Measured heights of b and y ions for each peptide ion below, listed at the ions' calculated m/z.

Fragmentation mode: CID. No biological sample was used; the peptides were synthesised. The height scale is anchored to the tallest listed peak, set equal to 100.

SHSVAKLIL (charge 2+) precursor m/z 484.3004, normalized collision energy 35
#1 mass = 225.098 | rel = 52 | ion = b2
#2 mass = 245.186 | rel = 9 | ion = y2
#3 mass = 279.205 | rel = 1 | ion = y5^2+
#4 mass = 305.669 | rel = 1 | ion = b6^2+
#5 mass = 312.130 | rel = 8 | ion = b3
#6 mass = 358.270 | rel = 1 | ion = y3
#7 mass = 362.211 | rel = 11 | ion = b7^2+
#8 mass = 372.255 | rel = 1 | ion = y7^2+
#9 mass = 411.199 | rel = 4 | ion = b4
#10 mass = 418.753 | rel = 100 | ion = b8^2+
#11 mass = 440.784 | rel = 8 | ion = y8^2+
#12 mass = 482.236 | rel = 1 | ion = b5
#13 mass = 486.365 | rel = 1 | ion = y4
#14 mass = 557.402 | rel = 10 | ion = y5
#15 mass = 610.331 | rel = 11 | ion = b6
#16 mass = 656.471 | rel = 17 | ion = y6
#17 mass = 723.415 | rel = 15 | ion = b7
#18 mass = 743.503 | rel = 53 | ion = y7
#19 mass = 836.499 | rel = 11 | ion = b8

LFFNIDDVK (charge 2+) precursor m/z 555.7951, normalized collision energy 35
#1 mass = 246.181 | rel = 6 | ion = y2
#2 mass = 261.160 | rel = 26 | ion = b2
#3 mass = 295.163 | rel = 1 | ion = y5^2+
#4 mass = 352.185 | rel = 1 | ion = y6^2+
#5 mass = 361.208 | rel = 3 | ion = y3
#6 mass = 408.228 | rel = 4 | ion = b3
#7 mass = 425.719 | rel = 5 | ion = y7^2+
#8 mass = 476.235 | rel = 12 | ion = y4
#9 mass = 499.253 | rel = 3 | ion = y8^2+
#10 mass = 522.271 | rel = 3 | ion = b4
#11 mass = 589.319 | rel = 6 | ion = y5
#12 mass = 635.355 | rel = 4 | ion = b5
#13 mass = 703.362 | rel = 17 | ion = y6
#14 mass = 750.382 | rel = 3 | ion = b6
#15 mass = 850.430 | rel = 100 | ion = y7
#16 mass = 865.409 | rel = 9 | ion = b7
#17 mass = 964.477 | rel = 3 | ion = b8
#18 mass = 997.499 | rel = 5 | ion = y8

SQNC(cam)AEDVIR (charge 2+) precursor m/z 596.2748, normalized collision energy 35
#1 mass = 175.119 | rel = 4 | ion = y1
#2 mass = 216.098 | rel = 24 | ion = b2
#3 mass = 288.203 | rel = 14 | ion = y2
#4 mass = 330.141 | rel = 4 | ion = b3
#5 mass = 387.271 | rel = 12 | ion = y3
#6 mass = 431.708 | rel = 1 | ion = y7^2+
#7 mass = 488.729 | rel = 16 | ion = y8^2+
#8 mass = 490.171 | rel = 12 | ion = b4
#9 mass = 502.298 | rel = 22 | ion = y4
#10 mass = 552.759 | rel = 4 | ion = y9^2+
#11 mass = 561.209 | rel = 8 | ion = b5
#12 mass = 631.341 | rel = 22 | ion = y5
#13 mass = 690.251 | rel = 7 | ion = b6
#14 mass = 702.378 | rel = 32 | ion = y6
#15 mass = 805.278 | rel = 6 | ion = b7
#16 mass = 862.409 | rel = 27 | ion = y7
#17 mass = 904.346 | rel = 7 | ion = b8
#18 mass = 976.452 | rel = 100 | ion = y8
#19 mass = 1017.431 | rel = 11 | ion = b9